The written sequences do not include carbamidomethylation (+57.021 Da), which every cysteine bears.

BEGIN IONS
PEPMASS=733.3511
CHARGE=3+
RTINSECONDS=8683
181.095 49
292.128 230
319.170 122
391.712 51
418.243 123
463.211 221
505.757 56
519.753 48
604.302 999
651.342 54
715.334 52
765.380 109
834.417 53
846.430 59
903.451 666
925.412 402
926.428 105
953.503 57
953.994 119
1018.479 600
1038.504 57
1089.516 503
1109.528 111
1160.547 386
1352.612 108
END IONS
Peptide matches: {"IEHSLANCLAADGIEGEVSGR": 0.99}
Mods: only the fixed ones
Elemental formula: C90H148N28O34S
Precursor mass error: -5.4 ppm
Share of listed intensity explained: 87%
Bond coverage: 11 of 20
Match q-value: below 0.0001
Species: Pseudomonas putida
Measured neutral mass: 2197.031 Da
What each peak is: 319.17 y3, 418.24 y4, 463.21 b8++, 519.75 b9++, 604.30 y6, 651.34 b6, 715.33 y7-H2O, 765.38 b7, 846.43 y8, 903.45 y9, 925.41 b8, 1018.48 y10, 1038.50 b9, 1089.52 y11, 1109.53 b10, 1160.55 y12, 1352.61 b13

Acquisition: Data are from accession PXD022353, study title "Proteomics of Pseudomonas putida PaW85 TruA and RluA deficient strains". The sample was obtained from Pseudomonas putida KT2440. The enzyme used for digestion was trypsin. Spectra were acquired on LTQ Orbitrap XL.